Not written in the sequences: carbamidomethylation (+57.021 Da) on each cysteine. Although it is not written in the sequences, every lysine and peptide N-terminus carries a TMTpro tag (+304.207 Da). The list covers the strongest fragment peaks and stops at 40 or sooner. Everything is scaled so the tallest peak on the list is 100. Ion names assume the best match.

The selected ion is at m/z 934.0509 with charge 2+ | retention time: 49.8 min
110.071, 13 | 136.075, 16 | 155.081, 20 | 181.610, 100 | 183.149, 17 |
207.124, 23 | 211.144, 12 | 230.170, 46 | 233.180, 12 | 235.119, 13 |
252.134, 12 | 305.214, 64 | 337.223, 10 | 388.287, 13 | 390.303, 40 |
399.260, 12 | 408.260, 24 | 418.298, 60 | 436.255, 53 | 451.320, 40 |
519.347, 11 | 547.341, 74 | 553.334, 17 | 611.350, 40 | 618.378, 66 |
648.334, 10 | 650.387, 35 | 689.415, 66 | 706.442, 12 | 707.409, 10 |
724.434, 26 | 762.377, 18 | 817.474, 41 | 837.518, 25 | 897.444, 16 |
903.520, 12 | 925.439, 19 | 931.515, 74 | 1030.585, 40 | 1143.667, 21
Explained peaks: 305.21 whole tag, 390.30 a1, 418.30 b1, 451.32 y1, 519.35 a2, 547.34 b2, 611.35 y2, 618.38 b3, 689.42 b4, 707.41 y3-NH3, 724.43 y3, 817.47 b5, 837.52 y4, 903.52 a6, 931.52 b6, 1030.59 b7, 1143.67 b8
Match: LEAAQNVLLCK [firm]
Modified residues: only the fixed ones; Precursor error: -1.2 ppm; Explained intensity: 58%; Backbone bonds with an ion: 10 of 10; Measured neutral mass: 1866.087 Da

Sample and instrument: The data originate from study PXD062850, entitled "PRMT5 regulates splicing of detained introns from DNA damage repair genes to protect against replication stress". Source species: Homo sapiens. The sample: material: Merkel cell carcinoma cells. Enzyme: trypsin. Instrument used: Orbitrap Eclipse. Fragmentation used: HCD.